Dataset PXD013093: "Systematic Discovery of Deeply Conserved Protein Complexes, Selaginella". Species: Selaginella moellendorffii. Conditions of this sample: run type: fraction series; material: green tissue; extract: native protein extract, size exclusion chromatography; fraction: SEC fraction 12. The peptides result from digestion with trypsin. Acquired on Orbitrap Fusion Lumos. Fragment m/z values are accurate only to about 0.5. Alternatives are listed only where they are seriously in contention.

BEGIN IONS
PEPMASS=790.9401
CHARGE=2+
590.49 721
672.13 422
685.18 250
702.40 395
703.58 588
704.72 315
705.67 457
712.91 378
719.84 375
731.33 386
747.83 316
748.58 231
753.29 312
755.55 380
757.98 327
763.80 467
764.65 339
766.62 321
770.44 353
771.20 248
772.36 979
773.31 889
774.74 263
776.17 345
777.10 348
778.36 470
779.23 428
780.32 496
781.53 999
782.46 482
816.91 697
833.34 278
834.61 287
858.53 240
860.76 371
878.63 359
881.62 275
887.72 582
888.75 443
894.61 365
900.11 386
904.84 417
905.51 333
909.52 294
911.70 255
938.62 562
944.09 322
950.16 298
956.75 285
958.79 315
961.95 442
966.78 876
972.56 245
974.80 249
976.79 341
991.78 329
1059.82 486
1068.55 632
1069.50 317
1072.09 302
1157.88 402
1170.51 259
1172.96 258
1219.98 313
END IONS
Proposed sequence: FNFLTAALLEVQSK (prob. 99%)
Chemical formula: C74H117N17O21 | Theoretical neutral mass: 1579.8610 Da | Residues whose order the peaks leave open: F1-F3, A7-L8, E10-K14
Ion assignments: 590.49 [y5+] | 703.58 [y6+] | 704.72 [y6+ 13C] | 878.63 [b8+] | 887.72 [y8+] | 958.79 [y9+] | 974.80 [b9-NH3+] | 991.78 [b9+] | 1059.82 [y10+] | 1172.96 [y11+]